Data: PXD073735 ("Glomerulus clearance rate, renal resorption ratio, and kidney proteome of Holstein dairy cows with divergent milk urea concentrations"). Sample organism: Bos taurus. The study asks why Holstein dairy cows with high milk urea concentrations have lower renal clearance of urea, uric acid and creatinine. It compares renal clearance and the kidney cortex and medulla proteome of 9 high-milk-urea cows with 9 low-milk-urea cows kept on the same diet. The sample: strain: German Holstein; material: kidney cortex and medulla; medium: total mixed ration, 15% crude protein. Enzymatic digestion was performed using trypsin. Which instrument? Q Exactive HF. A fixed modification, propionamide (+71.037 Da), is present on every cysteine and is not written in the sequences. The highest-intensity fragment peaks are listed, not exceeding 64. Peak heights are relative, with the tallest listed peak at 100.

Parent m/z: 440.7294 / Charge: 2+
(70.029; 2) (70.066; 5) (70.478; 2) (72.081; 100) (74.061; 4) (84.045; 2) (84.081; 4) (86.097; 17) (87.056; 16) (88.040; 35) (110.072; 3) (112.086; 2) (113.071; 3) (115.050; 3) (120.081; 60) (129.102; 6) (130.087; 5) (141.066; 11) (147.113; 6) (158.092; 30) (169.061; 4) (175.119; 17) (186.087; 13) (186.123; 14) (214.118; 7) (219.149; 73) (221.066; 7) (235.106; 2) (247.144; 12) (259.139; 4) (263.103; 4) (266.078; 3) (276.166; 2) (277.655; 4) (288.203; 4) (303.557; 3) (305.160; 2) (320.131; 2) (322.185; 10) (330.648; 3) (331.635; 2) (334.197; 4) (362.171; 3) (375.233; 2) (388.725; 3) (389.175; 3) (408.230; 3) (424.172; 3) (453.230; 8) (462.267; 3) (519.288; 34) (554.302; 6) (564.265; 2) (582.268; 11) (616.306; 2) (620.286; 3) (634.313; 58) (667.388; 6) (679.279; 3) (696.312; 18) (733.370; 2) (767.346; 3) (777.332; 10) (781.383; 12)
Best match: VFDGSVTR, probability 99%
Monoisotopic mass: 879.4450 Da
Precursor mass error: -0.9 ppm
Intensity explained: 64%
Bond coverage: 7 of 7
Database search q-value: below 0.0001
Protein: Angiotensin-converting enzyme (ACE, P12820)
Location: 1076-1083
Residues the ladder does not order: none
Peak annotations: 72.081 = immonium V; 74.061 = immonium T; 88.040 = immonium D; 112.086 = immonium R-NH3; 120.081 = immonium F; 158.092 = y1-NH3; 175.119 = y1; 219.149 = a2; 235.106 = internal FD-CO; 247.144 = b2; 259.139 = y2-NH3; 263.103 = internal FD; 276.166 = y2; 362.171 = b3; 375.233 = y3; 462.267 = y4; 519.288 = y5; 616.306 = y6-H2O; 634.313 = y6; 781.383 = y7
Likely interfering peptide: NANEMFR, 2+, precursor 441.20. Ions: 186.087 = b2; 322.185 = y2; 453.230 = y3; 582.268 = y4; 696.312 = y5; 767.346 = y6